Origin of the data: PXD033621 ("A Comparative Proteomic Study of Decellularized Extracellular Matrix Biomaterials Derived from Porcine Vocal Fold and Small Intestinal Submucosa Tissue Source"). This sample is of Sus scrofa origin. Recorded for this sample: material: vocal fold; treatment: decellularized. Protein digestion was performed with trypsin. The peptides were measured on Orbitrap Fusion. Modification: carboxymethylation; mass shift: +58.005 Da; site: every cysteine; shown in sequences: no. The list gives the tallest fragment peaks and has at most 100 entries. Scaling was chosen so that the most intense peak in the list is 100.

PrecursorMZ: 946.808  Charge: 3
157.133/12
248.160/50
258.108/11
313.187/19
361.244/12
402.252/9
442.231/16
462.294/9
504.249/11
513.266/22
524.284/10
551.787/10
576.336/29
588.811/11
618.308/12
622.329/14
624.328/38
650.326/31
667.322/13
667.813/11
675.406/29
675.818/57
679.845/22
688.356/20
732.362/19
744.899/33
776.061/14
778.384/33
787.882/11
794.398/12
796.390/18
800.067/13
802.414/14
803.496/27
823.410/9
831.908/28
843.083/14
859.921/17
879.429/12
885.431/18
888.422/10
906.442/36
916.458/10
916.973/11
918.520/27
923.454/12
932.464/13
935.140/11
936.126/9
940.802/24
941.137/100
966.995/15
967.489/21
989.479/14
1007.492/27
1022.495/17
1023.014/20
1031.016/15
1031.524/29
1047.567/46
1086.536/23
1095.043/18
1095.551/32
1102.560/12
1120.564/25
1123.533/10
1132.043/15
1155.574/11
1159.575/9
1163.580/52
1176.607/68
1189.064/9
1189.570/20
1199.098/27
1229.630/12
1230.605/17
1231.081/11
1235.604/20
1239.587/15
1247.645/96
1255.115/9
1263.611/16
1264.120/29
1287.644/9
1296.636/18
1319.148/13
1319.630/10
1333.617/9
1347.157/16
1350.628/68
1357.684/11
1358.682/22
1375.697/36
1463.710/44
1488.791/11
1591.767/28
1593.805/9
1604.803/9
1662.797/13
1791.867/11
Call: ALQEAHQQTLDDLQAEEDKVNTLTK - 99%
Modifications: none
Elemental formula: C119H196N34O46
Theoretical neutral mass: 2837.4043 Da
Matched intensity: 88%
Bonds covered: 22 of 24
Measured neutral mass: 2837.402 Da
Peak annotations: 157.133 [a2], 248.160 [y2], 258.108 [int(QE)], 313.187 [b3], 361.244 [y3], 402.252 [y7(2+)], 442.231 [b4], 462.294 [y4], 504.249 [b9(2+)], 513.266 [b5], 524.284 [y9(2+)], 551.787 [b10-H2O(2+)], 576.336 [y5], 588.811 [y10(2+)], 618.308 [b11(2+)], 622.329 [a6], 624.328 [y11(2+)], 650.326 [b6], 675.406 [y6], 675.818 [b12(2+)], 679.845 [y12-NH3(2+)], 688.356 [y12(2+)], 732.362 [b13(2+)], 744.899 [y13(2+)], 778.384 [b7], 787.882 [b14-NH3(2+)], 796.390 [b14(2+)], 802.414 [y14(2+)], 803.496 [y7], 831.908 [b15(2+)], 859.921 [y15(2+)], 885.431 [y23(3+)], 888.422 [b8-H2O], 906.442 [b8], 916.458 [y16(2+)], 918.520 [y8], 940.802 [precursor-H2O(3+)], 941.137 [precursor-NH3(3+)], 966.995 [y17(2+)], 967.489 [y17(2+)+i], 989.479 [b9-H2O], 1007.492 [b9], 1022.495 [y18-NH3(2+)], 1031.016 [y18(2+)], 1031.524 [y18(2+)+i], 1047.567 [y9], 1086.536 [y19-NH3(2+)], 1095.043 [y19(2+)], 1095.551 [y19(2+)+i], 1102.560 [b10-H2O], 1120.564 [b10], 1123.533 [b20-NH3(2+)], 1132.043 [b20(2+)], 1159.575 [y10-NH3], 1163.580 [y20(2+)], 1176.607 [y10], 1189.064 [b21(2+)], 1189.570 [b21(2+)+i], 1199.098 [y21(2+)], 1229.630 [y11-H2O], 1230.605 [y11-NH3], 1231.081 [b22-NH3(2+)], 1235.604 [b11], 1239.587 [b22(2+)], 1247.645 [y11], 1255.115 [y22-NH3(2+)], 1263.611 [y22(2+)], 1264.120 [y22(2+)+i], 1319.148 [y23-NH3(2+)], 1333.617 [b12-NH3], 1350.628 [b12], 1357.684 [y12-H2O], 1358.682 [y12-NH3], 1375.697 [y12], 1463.710 [b13], 1488.791 [y13], 1591.767 [b14], 1662.797 [b15], 1791.867 [b16]